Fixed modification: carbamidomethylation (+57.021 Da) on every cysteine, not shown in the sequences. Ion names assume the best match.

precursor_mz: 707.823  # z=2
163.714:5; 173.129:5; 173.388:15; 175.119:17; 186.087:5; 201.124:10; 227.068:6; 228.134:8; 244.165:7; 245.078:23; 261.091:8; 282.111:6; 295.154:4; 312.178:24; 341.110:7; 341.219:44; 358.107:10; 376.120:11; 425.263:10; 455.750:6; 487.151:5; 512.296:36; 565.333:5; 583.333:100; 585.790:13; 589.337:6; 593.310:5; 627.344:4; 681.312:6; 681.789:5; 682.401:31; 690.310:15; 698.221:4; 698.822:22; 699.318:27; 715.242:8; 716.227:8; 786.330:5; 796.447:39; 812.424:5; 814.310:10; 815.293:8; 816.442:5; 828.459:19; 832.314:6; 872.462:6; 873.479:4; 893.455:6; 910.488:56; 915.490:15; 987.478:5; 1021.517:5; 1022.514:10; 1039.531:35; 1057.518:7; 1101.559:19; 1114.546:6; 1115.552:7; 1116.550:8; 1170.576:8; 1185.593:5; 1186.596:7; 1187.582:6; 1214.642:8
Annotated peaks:
ion	m/z
y1	175.119
y2	312.178
y3	425.263
y4	512.296
y5	583.333
y6	682.401
y7	796.447
y8	910.488
y8++	455.750
y9	1039.531
y10	1170.576
y10++	585.790
b2	245.078
b3	376.120
b7	832.314
y2-NH3	295.154
y8-NH3	893.455
y9-H2O	1021.517
y9-NH3	1022.514
b2-H2O	227.068
b3-H2O	358.107
b4-H2O	487.151
b6-H2O	715.242
b6-NH3	716.227
b7-H2O	814.310
b7-NH3	815.293
parent-H2O++	698.822
parent-NH3++	699.318
internal SL-CO	173.129
internal SL	201.124
internal ME	261.091
Possible sequences:
  EDMENNVASLHR, firm
PTMs: none
Molecular formula: C56H91N19O22S
Monoisotopic mass: 1413.6307 Da
Protein match: ATP-dependent Clp protease adapter protein ClpS (clpS, A0A0D8FTN3)
Position in protein: 74-85
Precursor neutral mass: 1413.631 Da
Order taken from the database: E1-D2

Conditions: Sample from Ferrimicrobium acidiphilum DSM 19497. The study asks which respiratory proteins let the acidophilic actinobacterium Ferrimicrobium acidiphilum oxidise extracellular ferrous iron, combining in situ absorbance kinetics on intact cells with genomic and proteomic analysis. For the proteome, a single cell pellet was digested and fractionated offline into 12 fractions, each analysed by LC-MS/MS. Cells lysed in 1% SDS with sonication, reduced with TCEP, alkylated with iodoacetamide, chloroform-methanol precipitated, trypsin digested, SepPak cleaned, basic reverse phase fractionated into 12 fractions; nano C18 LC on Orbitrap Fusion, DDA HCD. Sample details: run type: fraction series; strain: DSM 19497; material: cells; fraction: basic reverse phase fraction 04. Peptides were produced with trypsin as the protease. Recorded with HCD fragmentation (instrument: Orbitrap Fusion).